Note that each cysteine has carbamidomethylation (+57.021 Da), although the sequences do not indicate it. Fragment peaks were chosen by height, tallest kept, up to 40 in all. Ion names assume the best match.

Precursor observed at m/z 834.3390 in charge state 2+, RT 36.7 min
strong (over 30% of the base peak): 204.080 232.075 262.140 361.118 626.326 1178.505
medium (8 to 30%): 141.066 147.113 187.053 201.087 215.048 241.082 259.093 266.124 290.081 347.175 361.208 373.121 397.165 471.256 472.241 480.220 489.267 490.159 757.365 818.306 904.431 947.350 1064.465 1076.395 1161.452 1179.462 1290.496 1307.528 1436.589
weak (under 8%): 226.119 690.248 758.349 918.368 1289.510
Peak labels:
147.113	y1
201.087	int(AE)
204.080	a2
232.075	b2
241.082	int(EE-H2O)
259.093	int(EE)
262.140	y2
266.124	int(HQ)
361.118	b3
361.208	y3
397.165	int(MHQ)
471.256	y4-H2O
472.241	y4-NH3
480.220	int(HQVD)
489.267	y4
490.159	b4
626.326	y5
757.365	y6
904.431	y7
1064.465	y8
1178.505	y9
1436.589	y11
Likeliest peptide: CAEENCFMHQVDK
Conf.: confident, 99%
Next best: n/a
Precursor mass error: +5.8 ppm | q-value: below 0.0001 | Protein's organism: Zalophus californianus | Order taken from the database: C1-A2

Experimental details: In terms of species, the sample is from Zalophus californianus. Sample conditions: material: cerebrospinal fluid; setting: stranded animals in rehabilitation, collected post-mortem. Digestion enzyme: trypsin. Mass spectrometer used: Orbitrap Fusion Lumos.